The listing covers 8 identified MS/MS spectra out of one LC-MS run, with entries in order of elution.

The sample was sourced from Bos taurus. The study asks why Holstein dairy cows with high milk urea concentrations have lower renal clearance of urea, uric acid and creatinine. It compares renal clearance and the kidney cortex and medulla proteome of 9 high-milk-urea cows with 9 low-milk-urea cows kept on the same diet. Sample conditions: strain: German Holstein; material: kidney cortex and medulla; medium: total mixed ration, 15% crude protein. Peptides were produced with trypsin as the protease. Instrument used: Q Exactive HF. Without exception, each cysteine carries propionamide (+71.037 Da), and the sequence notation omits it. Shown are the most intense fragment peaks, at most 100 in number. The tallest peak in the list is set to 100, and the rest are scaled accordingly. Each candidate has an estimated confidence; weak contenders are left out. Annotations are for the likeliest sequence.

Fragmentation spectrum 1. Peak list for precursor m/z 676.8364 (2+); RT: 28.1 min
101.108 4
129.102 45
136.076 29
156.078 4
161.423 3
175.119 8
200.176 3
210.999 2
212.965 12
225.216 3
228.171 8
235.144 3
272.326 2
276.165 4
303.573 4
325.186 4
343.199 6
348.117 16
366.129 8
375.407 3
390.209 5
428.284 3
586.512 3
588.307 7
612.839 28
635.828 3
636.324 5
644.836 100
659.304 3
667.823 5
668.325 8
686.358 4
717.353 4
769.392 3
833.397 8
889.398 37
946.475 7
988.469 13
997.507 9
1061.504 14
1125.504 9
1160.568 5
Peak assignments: a1 101.108 | y1 175.119 | a2 200.176 | b2 228.171 | y2 276.165 | b3-H2O 325.186 | b3 343.199 | y3 390.209 | precursor-CH4SO(2+) 644.836 | precursor-H2O(2+) 667.823 | precursor-NH3(2+) 668.325 | y6-CH4SO 686.358 | y7-CH4SO 833.397 | y8-CH4SO 946.475 | y9-CH4SO 1061.504 | y9 1125.504 | y10-CH4SO 1160.568
Candidates:
  KVDLM(+15.99)M(+15.99)NVNTR [strong, 90%]
Mods: oxidation on M5 and oxidation on M6
Elemental formula: C54H97N17O19S2
Intensity explained: 44%
Precursor neutral mass: 1351.658 Da

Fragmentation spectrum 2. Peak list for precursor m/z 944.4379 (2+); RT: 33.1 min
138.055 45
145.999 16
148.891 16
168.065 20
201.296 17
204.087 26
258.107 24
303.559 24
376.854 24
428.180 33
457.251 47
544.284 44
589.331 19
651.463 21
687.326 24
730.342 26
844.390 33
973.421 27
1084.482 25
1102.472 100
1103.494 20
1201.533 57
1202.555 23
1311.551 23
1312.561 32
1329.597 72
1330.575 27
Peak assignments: b3 258.107 | b5-H2O 428.180 | y4 457.251 | y5 544.284 | b7 687.326 | y7 730.342 | y8 844.390 | y9 973.421 | y10 1102.472 | y11 1201.533 | y12-NH3 1312.561 | y12 1329.597
Candidates:
  AADSTIQVEENGESPQGR [very strong, 99%]
Mods: none
Elemental formula: C75H122N24O33
Intensity explained: 60%
Precursor neutral mass: 1886.861 Da

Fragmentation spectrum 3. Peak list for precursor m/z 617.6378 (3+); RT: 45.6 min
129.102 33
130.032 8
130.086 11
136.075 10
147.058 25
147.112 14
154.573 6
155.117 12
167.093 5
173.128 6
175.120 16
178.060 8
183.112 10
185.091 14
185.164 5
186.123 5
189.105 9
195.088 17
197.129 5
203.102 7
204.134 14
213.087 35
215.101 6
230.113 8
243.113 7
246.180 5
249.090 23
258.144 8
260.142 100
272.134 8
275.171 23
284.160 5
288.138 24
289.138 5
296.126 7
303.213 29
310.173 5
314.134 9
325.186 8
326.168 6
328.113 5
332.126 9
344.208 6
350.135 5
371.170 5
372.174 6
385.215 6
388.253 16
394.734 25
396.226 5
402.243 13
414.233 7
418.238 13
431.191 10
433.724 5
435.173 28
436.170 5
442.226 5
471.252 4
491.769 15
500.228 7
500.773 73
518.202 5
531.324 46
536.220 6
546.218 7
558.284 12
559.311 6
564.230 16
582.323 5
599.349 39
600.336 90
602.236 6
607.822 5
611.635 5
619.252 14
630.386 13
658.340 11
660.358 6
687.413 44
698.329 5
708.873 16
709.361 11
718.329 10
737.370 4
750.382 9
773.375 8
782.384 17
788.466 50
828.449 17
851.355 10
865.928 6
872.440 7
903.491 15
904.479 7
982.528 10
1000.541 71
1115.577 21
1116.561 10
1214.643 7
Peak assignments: y1-H2O 129.102 | y1-NH3 130.086 | a1 147.058 | y1 147.112 | int DP-CO 185.091 | int TT 203.102 | int DP 213.087 | int VD 215.101 | int M(+15.99)T 249.090 | int TGV 258.144 | a2 260.142 | int DR 272.134 | b2 288.138 | int PDT-H2O 296.126 | y2 303.213 | int PDT 314.134 | int DPD 328.113 | int M(+15.99)TT-H2O 332.126 | y6(2+) 344.208 | int M(+15.99)TT 350.135 | y7(2+) 394.734 | y3 418.238 | b3 435.173 | y9-H2O(2+) 491.769 | y9(2+) 500.773 | b4-H2O 518.202 | y4 531.324 | b4 536.220 | y10(2+) 558.284 | y11(2+) 607.822 | precursor-H2O(3+) 611.635 | b5-H2O 619.252 | y5 630.386 | y12(2+) 658.340 | y6 687.413 | y13(2+) 708.873 | b6-H2O 718.329 | y14-CH4SO(2+) 750.382 | y14-H2O(2+) 773.375 | y14(2+) 782.384 | y7 788.466 | b7 851.355 | y8 903.491 | y9-H2O 982.528 | y9 1000.541 | y10 1115.577 | y11 1214.643
Candidates:
  CIM(+15.99)TTVDPDTGVIDRK [very strong, 99%]
Mods: oxidation on M3
Elemental formula: C76H131N21O28S2
Intensity explained: 63%
Precursor neutral mass: 1849.892 Da

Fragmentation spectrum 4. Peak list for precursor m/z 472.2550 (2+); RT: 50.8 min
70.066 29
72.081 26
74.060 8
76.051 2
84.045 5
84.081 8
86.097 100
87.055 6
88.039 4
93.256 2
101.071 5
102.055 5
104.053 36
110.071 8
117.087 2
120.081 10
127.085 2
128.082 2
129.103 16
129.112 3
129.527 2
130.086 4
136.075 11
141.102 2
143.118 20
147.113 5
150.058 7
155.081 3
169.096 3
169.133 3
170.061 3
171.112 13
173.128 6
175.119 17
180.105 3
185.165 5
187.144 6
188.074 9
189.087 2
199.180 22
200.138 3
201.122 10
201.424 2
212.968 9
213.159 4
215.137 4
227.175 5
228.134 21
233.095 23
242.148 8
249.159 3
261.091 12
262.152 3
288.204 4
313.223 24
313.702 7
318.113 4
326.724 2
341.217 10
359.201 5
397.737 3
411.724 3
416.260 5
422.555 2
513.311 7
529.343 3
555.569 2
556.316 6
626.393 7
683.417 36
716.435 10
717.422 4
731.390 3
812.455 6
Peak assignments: immonium P 70.066 | immonium E-H2O 84.045 | immonium L/I 86.097 | immonium Q 101.071 | immonium E 102.055 | immonium M 104.053 | int GP-CO 127.085 | immonium R 129.112 | int GP 155.081 | y1 175.119 | a2 233.095 | int LQ 242.148 | b2 261.091 | y2 288.204 | y5(2+) 313.702 | b3 318.113 | y7-H2O(2+) 397.737 | y3 416.260 | y4 529.343 | y5 626.393 | y6 683.417 | y7 812.455
Candidates:
  MEGPLQIR [very strong, 99%]
Mods: none
Elemental formula: C40H70N12O12S
Intensity explained: 47%
Precursor neutral mass: 942.495 Da

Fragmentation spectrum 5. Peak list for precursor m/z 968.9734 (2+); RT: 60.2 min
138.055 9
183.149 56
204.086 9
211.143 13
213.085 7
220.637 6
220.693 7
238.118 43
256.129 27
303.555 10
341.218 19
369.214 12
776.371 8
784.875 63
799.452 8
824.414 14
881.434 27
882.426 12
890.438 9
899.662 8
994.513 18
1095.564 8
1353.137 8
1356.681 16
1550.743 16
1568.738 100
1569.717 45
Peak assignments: int PI-CO 183.149 | int PI 211.143 | int PD 213.085 | b3-H2O 238.118 | b3 256.129 | a4 341.218 | b4 369.214 | y16-NH3(2+) 776.371 | y16(2+) 784.875 | y8 824.414 | y9 881.434 | y10 994.513 | y11 1095.564 | y14 1356.681 | y16-H2O 1550.743 | y16 1568.738
Candidates:
  GTPIPDSSSTLGSGEFTGVK [strong, 90%]
Mods: none
Elemental formula: C83H133N21O32
Intensity explained: 78%
Precursor neutral mass: 1935.932 Da

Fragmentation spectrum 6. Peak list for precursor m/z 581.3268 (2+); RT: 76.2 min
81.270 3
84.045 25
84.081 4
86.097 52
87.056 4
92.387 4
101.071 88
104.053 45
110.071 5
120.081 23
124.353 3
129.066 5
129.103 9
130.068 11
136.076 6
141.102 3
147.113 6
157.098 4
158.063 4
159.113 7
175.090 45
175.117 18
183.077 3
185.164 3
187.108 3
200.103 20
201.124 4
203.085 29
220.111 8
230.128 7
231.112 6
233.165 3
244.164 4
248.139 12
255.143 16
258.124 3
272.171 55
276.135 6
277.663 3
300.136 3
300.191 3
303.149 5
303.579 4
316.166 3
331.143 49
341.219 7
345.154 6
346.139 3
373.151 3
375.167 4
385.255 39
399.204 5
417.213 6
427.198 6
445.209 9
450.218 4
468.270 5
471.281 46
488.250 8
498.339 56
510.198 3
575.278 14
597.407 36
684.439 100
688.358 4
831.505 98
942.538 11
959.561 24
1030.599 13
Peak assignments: immonium Q-NH3 84.045 | immonium L/I 86.097 | immonium Q 101.071 | immonium M 104.053 | immonium F 120.081 | int SV-CO 159.113 | a2 175.090 | y1 175.117 | int SV 187.108 | int AQ 200.103 | b2 203.085 | int QF-CO 248.139 | y2-NH3 255.143 | y2 272.171 | int QF 276.135 | int SVL 300.191 | a3 303.149 | b3 331.143 | y3 385.255 | y8-H2O(2+) 471.281 | y4 498.339 | y5 597.407 | y6 684.439 | y7 831.505 | y8-NH3 942.538 | y8 959.561 | y9 1030.599
Candidates:
  MAQFSVLLPR [very strong, 99%]
Mods: none
Elemental formula: C53H88N14O13S
Intensity explained: 82%
Precursor neutral mass: 1160.639 Da

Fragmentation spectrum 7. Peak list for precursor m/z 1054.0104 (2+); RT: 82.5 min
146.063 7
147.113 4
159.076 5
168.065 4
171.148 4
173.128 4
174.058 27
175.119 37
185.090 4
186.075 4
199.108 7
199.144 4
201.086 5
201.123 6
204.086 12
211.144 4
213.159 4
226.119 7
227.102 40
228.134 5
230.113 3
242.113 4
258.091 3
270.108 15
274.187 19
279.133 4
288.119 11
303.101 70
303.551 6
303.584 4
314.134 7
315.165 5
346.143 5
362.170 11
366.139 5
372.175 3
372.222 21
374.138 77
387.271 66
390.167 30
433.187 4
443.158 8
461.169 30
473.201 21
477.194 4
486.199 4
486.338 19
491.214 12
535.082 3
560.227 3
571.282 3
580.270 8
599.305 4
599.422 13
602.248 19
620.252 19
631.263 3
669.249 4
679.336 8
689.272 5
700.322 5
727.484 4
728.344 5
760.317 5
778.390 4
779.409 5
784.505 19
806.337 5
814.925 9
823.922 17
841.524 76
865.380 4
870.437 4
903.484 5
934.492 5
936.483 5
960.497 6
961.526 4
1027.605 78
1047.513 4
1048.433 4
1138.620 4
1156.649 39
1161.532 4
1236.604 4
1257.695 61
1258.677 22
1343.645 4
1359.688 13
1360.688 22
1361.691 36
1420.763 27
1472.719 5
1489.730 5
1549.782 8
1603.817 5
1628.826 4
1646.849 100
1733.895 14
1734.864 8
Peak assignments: a1 146.063 | int AS 159.076 | b1 174.058 | y1 175.119 | int SP 185.090 | int PE-CO 199.108 | int EA 201.086 | int LV 213.159 | int PE 227.102 | int EAS-H2O 270.108 | y2 274.187 | int EAS 288.119 | b2 303.101 | int SPE 314.134 | a3 346.143 | b3 374.138 | y3 387.271 | int PEY 390.167 | b4-H2O 443.158 | b4 461.169 | y4 486.338 | int PEYT 491.214 | y5 599.422 | int PEYTE 620.252 | b6-H2O 669.249 | y6 727.484 | y7 784.505 | int PEYTEW 806.337 | y14-H2O(2+) 814.925 | y14(2+) 823.922 | y8 841.524 | y9 1027.605 | y10 1156.649 | y11 1257.695 | y12 1420.763 | y14-H2O 1628.826 | y14 1646.849 | y15 1733.895
Candidates:
  (+42.01)-MEASPEYTEWGGQLVLVR [very strong, 99%]
Mods: acetylation on the N-terminus
Elemental formula: C94H143N23O30S
Intensity explained: 70%
Precursor neutral mass: 2106.006 Da

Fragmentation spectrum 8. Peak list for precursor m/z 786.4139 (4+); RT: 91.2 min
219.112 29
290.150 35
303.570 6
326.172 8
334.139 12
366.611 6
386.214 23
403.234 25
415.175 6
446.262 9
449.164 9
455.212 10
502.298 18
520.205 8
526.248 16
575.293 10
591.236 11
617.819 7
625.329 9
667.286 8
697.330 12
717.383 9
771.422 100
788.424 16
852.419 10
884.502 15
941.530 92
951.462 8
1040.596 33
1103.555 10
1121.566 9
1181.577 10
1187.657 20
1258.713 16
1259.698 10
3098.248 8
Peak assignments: b2 219.112 | b3 290.150 | int PVE 326.172 | int DFA 334.139 | y7(2+) 386.214 | b4 403.234 | y4 446.262 | int ADDF 449.164 | int PVEE 455.212 | b5 502.298 | int PVEEA 526.248 | y5 575.293 | b7 717.383 | y7 771.422 | b8 788.424 | y8 884.502 | y9 941.530 | y10 1040.596 | b11-H2O 1121.566 | y11 1187.657 | y12 1258.713
Candidates:
  AFALVSQAYTSIIADDFAAFVGLPVEEAVK [strong, 90%]
Mods: none
Elemental formula: C147H224N32O44
Intensity explained: 80%
Precursor neutral mass: 3141.626 Da